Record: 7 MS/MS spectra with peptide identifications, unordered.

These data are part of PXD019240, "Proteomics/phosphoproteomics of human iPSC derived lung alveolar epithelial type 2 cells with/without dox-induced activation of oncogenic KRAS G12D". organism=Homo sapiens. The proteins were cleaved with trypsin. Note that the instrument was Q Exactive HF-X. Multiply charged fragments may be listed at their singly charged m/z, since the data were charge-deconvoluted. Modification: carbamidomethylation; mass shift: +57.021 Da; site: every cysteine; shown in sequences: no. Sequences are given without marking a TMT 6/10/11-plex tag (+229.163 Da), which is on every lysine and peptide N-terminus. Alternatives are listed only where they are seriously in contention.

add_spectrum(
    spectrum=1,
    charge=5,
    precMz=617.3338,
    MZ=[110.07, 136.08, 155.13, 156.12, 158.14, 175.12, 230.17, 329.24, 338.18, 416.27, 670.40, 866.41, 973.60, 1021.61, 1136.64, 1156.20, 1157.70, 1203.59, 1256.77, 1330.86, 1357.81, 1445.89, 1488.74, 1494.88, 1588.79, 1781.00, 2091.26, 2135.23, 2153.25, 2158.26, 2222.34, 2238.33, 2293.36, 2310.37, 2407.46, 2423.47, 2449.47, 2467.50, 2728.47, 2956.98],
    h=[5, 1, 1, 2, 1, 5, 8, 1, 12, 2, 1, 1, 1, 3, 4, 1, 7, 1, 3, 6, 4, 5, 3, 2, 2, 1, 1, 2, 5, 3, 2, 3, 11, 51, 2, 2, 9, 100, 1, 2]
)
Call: VSPTGEKVTHTGQVYDDKDYR (high, 99%)
Modifications: only the fixed ones
Precursor mass error: -0.4 ppm
Matched intensity: 20%
Stretches of unproven order: P3-K7, T11-Q13, Y15-D19
Ion assignments: {"338.18": "y2", "230.17": "cleaved tag", "1157.70": "b7", "175.12": "y1", "110.07": "H immonium", "1357.81": "b9", "1256.77": "b8", "1588.79": "y11", "416.27": "b2", "1494.88": "b10", "1203.59": "y7", "1781.00": "b13", "136.08": "Y immonium", "670.40": "b9-H2O^2", "329.24": "b1", "2728.47": "b19-NH3"}

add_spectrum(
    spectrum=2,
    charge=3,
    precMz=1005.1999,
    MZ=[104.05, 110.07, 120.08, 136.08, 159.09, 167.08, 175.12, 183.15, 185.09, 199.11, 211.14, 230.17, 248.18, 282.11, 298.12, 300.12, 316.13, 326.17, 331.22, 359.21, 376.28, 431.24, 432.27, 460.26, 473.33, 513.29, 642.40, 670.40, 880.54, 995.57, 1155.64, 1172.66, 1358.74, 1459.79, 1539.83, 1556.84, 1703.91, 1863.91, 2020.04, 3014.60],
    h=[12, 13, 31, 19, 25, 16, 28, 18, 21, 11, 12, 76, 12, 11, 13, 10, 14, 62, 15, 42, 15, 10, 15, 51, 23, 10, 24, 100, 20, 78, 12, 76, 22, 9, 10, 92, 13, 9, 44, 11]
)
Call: ETPLPIDPSMFPTWPAKSEQQR (high, 99%)
Modifications: only the fixed ones
Precursor mass error: -0.2 ppm
Matched intensity: 86%
Stretches of unproven order: P3-L4, P5-I6, P8-M10, P15-E19
Ion assignments: {"670.40": "b4", "1556.84": "y11", "995.57": "b7", "230.17": "cleaved tag", "1172.66": "y8", "326.17": "int. PID", "460.26": "b2", "359.21": "b1", "120.08": "F immonium", "175.12": "y1", "159.09": "W immonium", "642.40": "a4", "1358.74": "y9", "185.09": "int. PS", "880.54": "b6", "183.15": "int. PL-CO", "167.08": "int. PS-H2O", "432.27": "a2", "331.22": "a1", "316.13": "int. PSM", "298.12": "int. PSM-H2O", "1703.91": "y12", "104.05": "M immonium", "1155.64": "y8-NH3", "211.14": "int. PL", "199.11": "int. TP", "282.11": "int. DPS-H2O", "1539.83": "y11-NH3", "300.12": "int. DPS", "431.24": "y3", "1459.79": "y10"}

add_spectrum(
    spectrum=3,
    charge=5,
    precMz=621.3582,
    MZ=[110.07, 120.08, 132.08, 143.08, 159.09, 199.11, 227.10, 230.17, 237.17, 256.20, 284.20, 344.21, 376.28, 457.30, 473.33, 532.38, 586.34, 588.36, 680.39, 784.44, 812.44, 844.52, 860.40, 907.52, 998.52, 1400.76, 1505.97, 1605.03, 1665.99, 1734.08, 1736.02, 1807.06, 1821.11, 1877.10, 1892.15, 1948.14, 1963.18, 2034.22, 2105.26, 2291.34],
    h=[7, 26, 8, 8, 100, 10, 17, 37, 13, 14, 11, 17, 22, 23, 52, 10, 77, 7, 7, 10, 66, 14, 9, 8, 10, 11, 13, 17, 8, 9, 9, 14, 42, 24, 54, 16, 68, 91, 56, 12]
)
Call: NLEPEWAAAASEVKEQTKGK (high, 99%)
Modifications: only the fixed ones
Precursor mass error: +0.4 ppm
Matched intensity: 74%
Stretches of unproven order: P4-E5, K14-G19
Ion assignments: {"159.09": "W immonium", "2034.22": "y13", "586.34": "b3", "1963.18": "y12", "812.44": "b5", "2105.26": "y14", "1892.15": "y11", "1821.11": "y10", "230.17": "cleaved tag", "457.30": "b2", "376.28": "y1", "1605.03": "y8", "344.21": "b1", "227.10": "int. EP", "1505.97": "y7", "2291.34": "y15", "199.11": "int. EP-CO", "998.52": "b6", "784.44": "a5", "1734.08": "y9", "143.08": "int. AA"}

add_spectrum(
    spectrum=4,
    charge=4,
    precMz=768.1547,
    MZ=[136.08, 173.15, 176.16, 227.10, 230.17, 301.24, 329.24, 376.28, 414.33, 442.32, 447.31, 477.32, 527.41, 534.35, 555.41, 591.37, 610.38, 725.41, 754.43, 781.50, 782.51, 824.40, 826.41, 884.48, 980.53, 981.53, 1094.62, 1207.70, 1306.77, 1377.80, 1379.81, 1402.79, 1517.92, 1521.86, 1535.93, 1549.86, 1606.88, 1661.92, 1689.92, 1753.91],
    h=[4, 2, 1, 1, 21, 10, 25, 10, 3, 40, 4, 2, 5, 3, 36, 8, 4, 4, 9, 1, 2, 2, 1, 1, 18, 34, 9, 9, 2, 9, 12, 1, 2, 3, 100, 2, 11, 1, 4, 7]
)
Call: THFGGGKTTGFGM[Oxidation]IYDSLDYAK (fairly high, 90%)
Modifications: oxidation on M13
Precursor mass error: +0.4 ppm
Matched intensity: 18%
Stretches of unproven order: T1-G10, I14-L18
Ion assignments: {"230.17": "cleaved tag", "1606.88": "b12", "376.28": "y1", "1753.91": "b13", "1689.92": "b13-CH4SO", "725.41": "y4", "447.31": "y2", "610.38": "y3", "136.08": "Y immonium", "1521.86": "a11", "1549.86": "b11", "1402.79": "b10"}

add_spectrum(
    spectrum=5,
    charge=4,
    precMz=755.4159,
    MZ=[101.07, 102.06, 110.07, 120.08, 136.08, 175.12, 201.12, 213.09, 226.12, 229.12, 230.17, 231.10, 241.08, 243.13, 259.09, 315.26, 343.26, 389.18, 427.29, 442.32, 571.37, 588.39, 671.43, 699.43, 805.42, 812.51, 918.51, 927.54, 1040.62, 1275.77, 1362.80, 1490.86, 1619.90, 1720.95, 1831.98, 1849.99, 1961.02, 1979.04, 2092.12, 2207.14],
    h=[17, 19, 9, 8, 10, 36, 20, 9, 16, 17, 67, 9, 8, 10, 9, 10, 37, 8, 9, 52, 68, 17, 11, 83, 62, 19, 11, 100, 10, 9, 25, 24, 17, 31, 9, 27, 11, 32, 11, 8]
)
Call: LVEQLDIEETEQSKLPQYLER (high, 99%)
Modifications: only the fixed ones
Precursor mass error: +0.6 ppm
Matched intensity: 96%
Stretches of unproven order: P16-E20
Ion assignments: {"927.54": "b6", "699.43": "b4", "571.37": "b3", "230.17": "cleaved tag", "805.42": "y6", "442.32": "b2", "343.26": "b1", "175.12": "y1", "1979.04": "y14", "1720.95": "y12", "1849.99": "y13", "1362.80": "y9", "1490.86": "y10", "201.12": "int. VE-CO", "812.51": "b5", "102.06": "E immonium", "101.07": "Q immonium", "229.12": "int. VE", "1619.90": "y11", "226.12": "int. PQ", "1961.02": "y14-H2O", "2092.12": "y15", "671.43": "a4", "918.51": "y7", "315.26": "a1", "1040.62": "b7", "136.08": "Y immonium", "243.13": "int. IE", "231.10": "int. ET", "1275.77": "y8", "213.09": "int. ET-H2O", "259.09": "int. EE", "1831.98": "y13-H2O", "389.18": "int. PQY", "2207.14": "y16", "241.08": "int. EE-H2O"}

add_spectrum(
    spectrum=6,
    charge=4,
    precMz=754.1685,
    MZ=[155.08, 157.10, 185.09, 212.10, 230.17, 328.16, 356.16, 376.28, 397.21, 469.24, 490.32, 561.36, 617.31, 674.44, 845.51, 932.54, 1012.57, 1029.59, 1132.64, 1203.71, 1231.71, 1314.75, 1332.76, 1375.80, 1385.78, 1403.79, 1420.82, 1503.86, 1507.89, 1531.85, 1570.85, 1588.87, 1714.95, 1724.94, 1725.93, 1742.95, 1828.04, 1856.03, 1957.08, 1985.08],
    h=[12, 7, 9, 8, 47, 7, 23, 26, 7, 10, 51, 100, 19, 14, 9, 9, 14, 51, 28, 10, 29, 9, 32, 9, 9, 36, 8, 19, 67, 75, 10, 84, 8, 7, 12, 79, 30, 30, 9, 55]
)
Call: SQGDASKVTAQGPGLEPSGNIANK (high, 99%)
Modifications: only the fixed ones
Precursor mass error: +0.0 ppm
Matched intensity: 92%
Stretches of unproven order: S1-D4, A5-K7, P13-G14, G19-N20
Ion assignments: {"561.36": "y3", "1588.87": "b12", "1742.95": "b14", "1531.85": "b11", "1985.08": "b16", "1029.59": "y8", "490.32": "y2", "230.17": "cleaved tag", "1403.79": "b10", "1332.76": "b9", "1856.03": "b15", "1828.04": "a15", "1231.71": "b8", "1132.64": "b7", "376.28": "y1", "356.16": "int. PSGN", "617.31": "b4", "1503.86": "a11", "674.44": "y4", "1012.57": "y8-NH3", "155.08": "int. GP", "1725.93": "b14-NH3", "1203.71": "a8", "1570.85": "b12-H2O", "469.24": "int. PSGNI", "1314.75": "b9-H2O", "185.09": "int. PS", "1375.80": "a10", "845.51": "y6", "932.54": "y7", "1957.08": "a16", "1385.78": "b10-H2O", "212.10": "int. GPG", "1714.95": "a14", "1724.94": "b14-H2O", "397.21": "int. PGLE", "157.10": "int. PS-CO"}

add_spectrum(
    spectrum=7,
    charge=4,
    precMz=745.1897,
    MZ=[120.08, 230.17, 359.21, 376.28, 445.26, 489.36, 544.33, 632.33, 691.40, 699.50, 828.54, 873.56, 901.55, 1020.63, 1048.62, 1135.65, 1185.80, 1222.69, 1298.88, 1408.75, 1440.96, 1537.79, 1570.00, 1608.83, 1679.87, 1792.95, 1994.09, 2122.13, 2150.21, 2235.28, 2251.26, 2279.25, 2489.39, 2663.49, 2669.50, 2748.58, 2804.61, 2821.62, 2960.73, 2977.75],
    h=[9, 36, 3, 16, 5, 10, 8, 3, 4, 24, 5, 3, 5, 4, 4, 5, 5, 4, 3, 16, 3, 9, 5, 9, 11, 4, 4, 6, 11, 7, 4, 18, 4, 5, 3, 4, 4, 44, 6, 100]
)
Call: EGKQFSSADEAALKEPIIK (high, 99%)
Modifications: only the fixed ones
Precursor mass error: -0.3 ppm
Matched intensity: 76%
Stretches of unproven order: G2-Q4, A8-D9, P16-I17
Ion assignments: {"2977.75": "prec", "230.17": "cleaved tag", "699.50": "y4", "2279.25": "b15", "1408.75": "b9", "376.28": "y1", "2150.21": "b14", "1679.87": "b12", "489.36": "y2", "1608.83": "b11", "1537.79": "b10", "120.08": "F immonium", "1570.00": "y10", "901.55": "b4", "828.54": "y5", "1185.80": "y6", "1135.65": "b6", "1048.62": "b5", "1020.63": "a5", "2251.26": "a15", "1792.95": "b13", "1222.69": "b7", "2489.39": "b17", "359.21": "b1", "1440.96": "y9", "873.56": "a4", "1298.88": "y7"}